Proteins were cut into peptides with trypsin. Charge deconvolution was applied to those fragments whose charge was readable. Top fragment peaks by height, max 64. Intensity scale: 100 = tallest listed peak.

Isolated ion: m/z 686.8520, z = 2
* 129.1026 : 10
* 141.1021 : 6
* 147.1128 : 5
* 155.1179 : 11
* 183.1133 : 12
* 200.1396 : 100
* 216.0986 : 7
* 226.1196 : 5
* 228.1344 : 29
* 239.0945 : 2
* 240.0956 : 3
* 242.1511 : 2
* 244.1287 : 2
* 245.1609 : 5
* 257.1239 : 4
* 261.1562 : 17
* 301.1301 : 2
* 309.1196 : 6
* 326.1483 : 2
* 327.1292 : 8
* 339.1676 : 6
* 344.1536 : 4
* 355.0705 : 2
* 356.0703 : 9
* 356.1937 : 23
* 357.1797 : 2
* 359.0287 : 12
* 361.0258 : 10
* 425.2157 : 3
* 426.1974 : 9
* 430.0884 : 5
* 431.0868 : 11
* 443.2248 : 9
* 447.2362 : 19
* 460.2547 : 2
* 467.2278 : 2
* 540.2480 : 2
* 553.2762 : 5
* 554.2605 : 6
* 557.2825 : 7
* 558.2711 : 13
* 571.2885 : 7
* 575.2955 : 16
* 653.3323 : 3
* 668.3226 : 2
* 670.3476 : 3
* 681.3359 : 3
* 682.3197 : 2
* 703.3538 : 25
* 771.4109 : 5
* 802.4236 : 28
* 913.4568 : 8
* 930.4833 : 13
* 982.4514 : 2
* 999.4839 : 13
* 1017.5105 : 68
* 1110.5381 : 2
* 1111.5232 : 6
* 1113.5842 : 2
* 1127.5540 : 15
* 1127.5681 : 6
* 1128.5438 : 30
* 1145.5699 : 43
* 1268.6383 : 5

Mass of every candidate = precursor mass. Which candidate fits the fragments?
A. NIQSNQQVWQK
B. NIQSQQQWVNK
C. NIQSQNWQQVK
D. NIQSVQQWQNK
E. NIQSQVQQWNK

Answer: E (NIQSQVQQWNK).

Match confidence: 99%
Fragment annotation: 129.1026 [y1-H2O], 147.1128 [y1], 200.1396 [a2], 216.0986 [QS internal], 228.1344 [b2], 242.1511 [IQ internal], 244.1287 [y2-NH3], 257.1239 [QQ internal], 261.1562 [y2], 301.1301 [WN internal], 339.1676 [b3-NH3], 356.1937 [b3], 425.2157 [b4-H2O], 426.1974 [b4-NH3], 443.2248 [b4], 447.2362 [y3], 553.2762 [b5-H2O], 554.2605 [b5-NH3], 557.2825 [y4-H2O], 558.2711 [y4-NH3], 571.2885 [b5], 575.2955 [y4], 653.3323 [b6-NH3], 670.3476 [b6], 703.3538 [y5], 802.4236 [y6], 913.4568 [y7-NH3], 930.4833 [y7], 1017.5105 [y8], 1127.5540 [y9-H2O], 1128.5438 [y9-NH3], 1145.5699 [y9]